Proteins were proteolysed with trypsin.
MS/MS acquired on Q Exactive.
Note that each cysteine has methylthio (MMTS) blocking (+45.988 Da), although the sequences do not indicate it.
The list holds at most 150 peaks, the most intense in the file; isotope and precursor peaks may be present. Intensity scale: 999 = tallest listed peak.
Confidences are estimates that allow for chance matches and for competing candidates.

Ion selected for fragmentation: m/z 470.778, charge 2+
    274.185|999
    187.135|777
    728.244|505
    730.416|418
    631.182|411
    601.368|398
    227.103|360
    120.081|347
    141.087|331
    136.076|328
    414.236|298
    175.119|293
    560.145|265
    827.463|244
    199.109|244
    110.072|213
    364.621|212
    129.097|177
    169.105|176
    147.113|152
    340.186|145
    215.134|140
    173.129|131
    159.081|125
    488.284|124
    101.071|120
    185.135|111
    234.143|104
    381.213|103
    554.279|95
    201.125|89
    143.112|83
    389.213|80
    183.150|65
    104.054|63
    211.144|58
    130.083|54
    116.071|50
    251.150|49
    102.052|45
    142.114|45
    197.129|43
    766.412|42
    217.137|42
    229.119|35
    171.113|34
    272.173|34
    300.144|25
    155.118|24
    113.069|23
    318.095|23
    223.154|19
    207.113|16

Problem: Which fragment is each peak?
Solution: 175.119 [y1 +R] | 274.185 [y2 +V] | 389.213 [y3 +D] | 488.284 [y4 +V] | 601.368 [y5 +L] | 730.416 [y6 +E] | 827.463 [y7 +P] | 414.236 [y7++] | 211.144 [b2 +IP] | 340.186 [b3 +E] | 183.150 [a2] | 554.279 [int(PELVD)]

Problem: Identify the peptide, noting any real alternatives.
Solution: IPELVDVR
Certainty: secure